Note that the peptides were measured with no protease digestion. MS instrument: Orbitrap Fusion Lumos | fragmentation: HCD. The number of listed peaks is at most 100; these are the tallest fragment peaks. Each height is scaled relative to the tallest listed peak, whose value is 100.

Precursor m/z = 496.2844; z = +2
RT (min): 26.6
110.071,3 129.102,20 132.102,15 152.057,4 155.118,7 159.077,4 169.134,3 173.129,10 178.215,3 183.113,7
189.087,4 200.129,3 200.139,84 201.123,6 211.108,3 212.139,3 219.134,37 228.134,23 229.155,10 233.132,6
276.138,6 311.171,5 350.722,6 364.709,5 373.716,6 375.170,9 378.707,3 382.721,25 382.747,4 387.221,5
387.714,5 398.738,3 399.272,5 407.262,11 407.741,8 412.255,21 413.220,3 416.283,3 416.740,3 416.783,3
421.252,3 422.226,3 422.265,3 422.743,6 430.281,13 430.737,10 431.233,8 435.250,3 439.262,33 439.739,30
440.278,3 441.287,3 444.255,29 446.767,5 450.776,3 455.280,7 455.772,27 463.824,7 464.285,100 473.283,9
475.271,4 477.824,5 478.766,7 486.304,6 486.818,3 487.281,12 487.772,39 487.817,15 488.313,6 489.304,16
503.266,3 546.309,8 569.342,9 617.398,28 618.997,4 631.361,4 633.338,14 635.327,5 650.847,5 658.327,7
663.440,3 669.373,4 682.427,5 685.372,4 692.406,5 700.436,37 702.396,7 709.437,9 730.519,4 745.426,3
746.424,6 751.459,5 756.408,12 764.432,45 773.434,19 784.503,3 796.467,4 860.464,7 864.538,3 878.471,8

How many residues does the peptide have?
Length: 9 residues.

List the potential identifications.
{"NLM[Oxidation]KKAASI": "99%"}

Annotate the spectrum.
132.102 [y1], 159.077 [int AS], 200.139 [a2], 201.123 [y2-H2O], 211.108 [b2-NH3], 219.134 [y2], 228.134 [b2], 276.138 [int M[Oxidation]K], 311.171 [b3-CH4SO], 350.722 [y7-CH4SO^2], 373.716 [y7-H2O^2], 375.170 [b3], 378.707 [b7-NH3^2], 382.721 [y7^2], 387.221 [b7^2], 399.272 [int KKAA], 407.262 [y8-CH4SO^2], 422.226 [b8-NH3^2], 430.737 [b8^2], 439.262 [y8^2], 464.285 [prec-CH4SO^2], 475.271 [a4], 487.281 [prec-H2O^2], 487.772 [prec-NH3^2], 489.304 [y5], 503.266 [b4], 617.398 [y6], 631.361 [b5], 685.372 [b6-NH3], 700.436 [y7-CH4SO], 702.396 [b6], 709.437 [b7-CH4SO], 746.424 [y7-H2O], 756.408 [b7-NH3], 764.432 [y7], 773.434 [b7], 796.467 [b8-CH4SO], 860.464 [b8]

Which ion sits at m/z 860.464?
Peak at m/z 860.464, assigned b8: the first 8 residues (NLMKKAAS), charge 1+.

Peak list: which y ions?
y1, y2, y5, y6, y7 and y8.